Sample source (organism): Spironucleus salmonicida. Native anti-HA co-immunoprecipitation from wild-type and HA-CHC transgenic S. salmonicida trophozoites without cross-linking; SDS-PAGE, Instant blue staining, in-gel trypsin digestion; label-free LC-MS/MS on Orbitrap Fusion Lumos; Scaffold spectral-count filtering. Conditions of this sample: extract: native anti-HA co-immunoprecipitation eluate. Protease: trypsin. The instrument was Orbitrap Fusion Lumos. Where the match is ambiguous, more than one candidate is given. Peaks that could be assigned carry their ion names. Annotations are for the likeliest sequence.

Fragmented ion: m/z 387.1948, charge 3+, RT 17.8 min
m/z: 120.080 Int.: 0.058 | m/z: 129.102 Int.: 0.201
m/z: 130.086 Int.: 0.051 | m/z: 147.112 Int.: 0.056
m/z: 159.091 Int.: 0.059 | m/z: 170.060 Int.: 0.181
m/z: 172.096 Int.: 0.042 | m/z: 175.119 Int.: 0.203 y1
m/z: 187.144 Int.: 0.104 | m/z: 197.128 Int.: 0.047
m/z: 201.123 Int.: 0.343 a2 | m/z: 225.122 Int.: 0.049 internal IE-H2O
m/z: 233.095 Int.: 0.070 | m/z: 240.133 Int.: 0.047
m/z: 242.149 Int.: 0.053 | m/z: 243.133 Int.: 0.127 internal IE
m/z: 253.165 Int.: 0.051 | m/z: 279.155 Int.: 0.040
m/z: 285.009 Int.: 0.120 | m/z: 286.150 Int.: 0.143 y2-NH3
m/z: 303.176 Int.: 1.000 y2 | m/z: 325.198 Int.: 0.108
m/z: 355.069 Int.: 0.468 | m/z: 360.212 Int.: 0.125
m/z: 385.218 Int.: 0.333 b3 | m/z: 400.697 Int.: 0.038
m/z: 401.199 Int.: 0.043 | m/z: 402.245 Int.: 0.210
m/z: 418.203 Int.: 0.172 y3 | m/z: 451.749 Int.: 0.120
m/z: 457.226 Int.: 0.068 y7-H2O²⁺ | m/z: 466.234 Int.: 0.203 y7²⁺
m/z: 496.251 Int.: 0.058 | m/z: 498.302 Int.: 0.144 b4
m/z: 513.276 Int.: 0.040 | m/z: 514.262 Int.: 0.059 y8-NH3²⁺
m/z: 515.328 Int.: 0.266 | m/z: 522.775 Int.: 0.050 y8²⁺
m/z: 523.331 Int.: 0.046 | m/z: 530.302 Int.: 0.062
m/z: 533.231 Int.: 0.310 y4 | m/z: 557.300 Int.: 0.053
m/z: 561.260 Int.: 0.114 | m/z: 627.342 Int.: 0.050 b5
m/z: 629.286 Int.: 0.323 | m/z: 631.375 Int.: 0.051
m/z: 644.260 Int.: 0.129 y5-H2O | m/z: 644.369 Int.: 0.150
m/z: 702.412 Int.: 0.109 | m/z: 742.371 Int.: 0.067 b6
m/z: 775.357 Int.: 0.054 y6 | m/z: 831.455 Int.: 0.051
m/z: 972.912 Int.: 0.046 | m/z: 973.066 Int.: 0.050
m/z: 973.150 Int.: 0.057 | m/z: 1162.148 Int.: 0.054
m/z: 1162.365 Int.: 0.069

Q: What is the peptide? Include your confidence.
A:
1. DLRIEDDQR: 99%

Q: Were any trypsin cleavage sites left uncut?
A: 1, namely after R3.

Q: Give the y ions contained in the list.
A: y1, y2, y3, y4, y6, y7 and y8.

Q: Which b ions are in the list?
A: b3, b4, b5 and b6.